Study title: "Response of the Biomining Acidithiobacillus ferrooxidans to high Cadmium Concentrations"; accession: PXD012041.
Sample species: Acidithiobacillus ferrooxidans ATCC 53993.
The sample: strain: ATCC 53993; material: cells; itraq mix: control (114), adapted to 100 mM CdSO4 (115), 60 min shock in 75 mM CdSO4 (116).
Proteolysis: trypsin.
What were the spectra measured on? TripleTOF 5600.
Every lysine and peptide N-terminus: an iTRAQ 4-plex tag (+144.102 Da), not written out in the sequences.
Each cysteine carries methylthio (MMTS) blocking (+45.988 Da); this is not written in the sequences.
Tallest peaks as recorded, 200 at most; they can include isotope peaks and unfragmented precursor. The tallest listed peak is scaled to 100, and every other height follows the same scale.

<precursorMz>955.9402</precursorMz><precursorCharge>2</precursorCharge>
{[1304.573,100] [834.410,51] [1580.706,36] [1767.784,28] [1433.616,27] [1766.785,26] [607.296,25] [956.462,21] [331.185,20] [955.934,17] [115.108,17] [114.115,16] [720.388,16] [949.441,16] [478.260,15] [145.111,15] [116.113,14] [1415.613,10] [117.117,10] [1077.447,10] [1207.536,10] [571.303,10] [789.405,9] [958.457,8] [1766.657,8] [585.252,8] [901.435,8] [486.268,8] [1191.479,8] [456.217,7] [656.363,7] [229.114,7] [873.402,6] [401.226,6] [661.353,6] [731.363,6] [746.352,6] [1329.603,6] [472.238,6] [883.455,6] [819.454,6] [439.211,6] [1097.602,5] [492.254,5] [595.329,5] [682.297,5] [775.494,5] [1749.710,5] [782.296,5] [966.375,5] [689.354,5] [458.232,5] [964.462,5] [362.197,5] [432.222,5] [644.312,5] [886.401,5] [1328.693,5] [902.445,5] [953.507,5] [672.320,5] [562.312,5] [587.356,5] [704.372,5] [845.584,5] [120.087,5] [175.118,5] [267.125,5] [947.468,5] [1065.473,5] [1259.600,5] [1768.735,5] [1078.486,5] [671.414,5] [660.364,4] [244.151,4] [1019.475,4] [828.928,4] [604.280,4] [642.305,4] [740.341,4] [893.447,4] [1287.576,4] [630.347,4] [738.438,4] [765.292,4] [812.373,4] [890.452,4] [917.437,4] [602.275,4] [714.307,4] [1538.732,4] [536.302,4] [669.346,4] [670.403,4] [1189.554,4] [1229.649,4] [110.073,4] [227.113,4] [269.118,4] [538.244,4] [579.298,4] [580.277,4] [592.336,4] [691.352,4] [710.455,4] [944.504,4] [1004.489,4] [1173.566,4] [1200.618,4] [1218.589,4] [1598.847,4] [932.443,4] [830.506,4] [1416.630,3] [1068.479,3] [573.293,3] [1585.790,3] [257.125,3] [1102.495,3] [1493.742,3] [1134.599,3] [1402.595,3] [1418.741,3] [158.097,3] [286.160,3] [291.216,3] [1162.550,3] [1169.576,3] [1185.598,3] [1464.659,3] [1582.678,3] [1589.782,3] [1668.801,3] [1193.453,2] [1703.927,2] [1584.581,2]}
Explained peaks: 175.118: y1 +R, 720.388: y6, 834.410: y7 +N, 949.441: y8 +D, 1078.486: y9 +E, 1207.536: y10 +E, 604.280: y10^2, 1304.573: y11 +P, 1433.616: y12 +E, 1580.706: y13 +F, 331.185: b1 +W, 478.260: b2 +F, 607.296: b3 +E, 1077.447: b7, 1191.479: b8 +N, 1287.576: y11-NH3, 1415.613: y12-H2O, 579.298: a3, 955.934: parent^2, 114.115: reporter, 115.108: reporter, 116.113: reporter, 117.117: reporter
Proposed peptide: WFEPEEDNPMLGFR (0.99)
PTMs: only the fixed ones | Precursor mass error: -6.9 ppm | Intensity explained: 42% | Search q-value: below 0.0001 | Observed mass: 1909.866 Da | Order taken from the database: P9-F13